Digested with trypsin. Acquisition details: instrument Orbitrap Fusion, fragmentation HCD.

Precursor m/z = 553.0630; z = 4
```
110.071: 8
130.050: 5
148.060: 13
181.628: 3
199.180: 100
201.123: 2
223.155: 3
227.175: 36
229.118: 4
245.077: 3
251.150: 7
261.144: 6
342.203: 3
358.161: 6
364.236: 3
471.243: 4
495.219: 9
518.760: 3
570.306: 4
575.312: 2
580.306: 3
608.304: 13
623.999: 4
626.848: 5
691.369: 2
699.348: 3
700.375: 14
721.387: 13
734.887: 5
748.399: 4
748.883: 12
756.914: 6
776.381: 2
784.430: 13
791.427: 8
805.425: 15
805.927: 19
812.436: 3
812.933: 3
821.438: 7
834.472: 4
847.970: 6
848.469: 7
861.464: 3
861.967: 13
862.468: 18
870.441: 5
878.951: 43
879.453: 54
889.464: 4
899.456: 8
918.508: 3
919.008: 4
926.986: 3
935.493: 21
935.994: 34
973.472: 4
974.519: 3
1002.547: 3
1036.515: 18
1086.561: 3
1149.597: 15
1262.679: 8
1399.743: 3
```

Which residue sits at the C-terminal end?
Residue: glutamate (E).

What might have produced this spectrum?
{"LLIIDEIHLLHDNRGPVLE": "99%"}

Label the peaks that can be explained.
199.180 is a2, 879.453 is y15^2 isotope, 878.951 is y15^2, 227.175 is b2, 935.994 is y16^2 isotope, 935.493 is y16^2, 1036.515 is y9, 1149.597 is y10, 700.375 is y12^2, 148.060 is y1, 784.430 is y7, 495.219 is int. DEIH, 1262.679 is y11, 899.456 is y8, 110.071 is immonium H, 251.150 is int. IH, 821.438 is y14^2, 261.144 is y2, 756.914 is y13^2, 358.161 is int. IDE, 870.441 is y15-NH3^2, 130.050 is y1-H2O, 471.243 is int. IIDE, 623.999 is y16^3, 229.118 is int. ID, 748.399 is y13-NH3^2, 364.236 is int. IHL, 223.155 is int. IH-CO, 812.933 is y14-H2O^2 isotope, 245.077 is int. DE, 518.760 is y9^2, 812.436 is y14-H2O^2, 342.203 is y3-H2O, 926.986 is y16-NH3^2, 1399.743 is y12, 201.123 is int. ID-CO, 691.369 is y12-H2O^2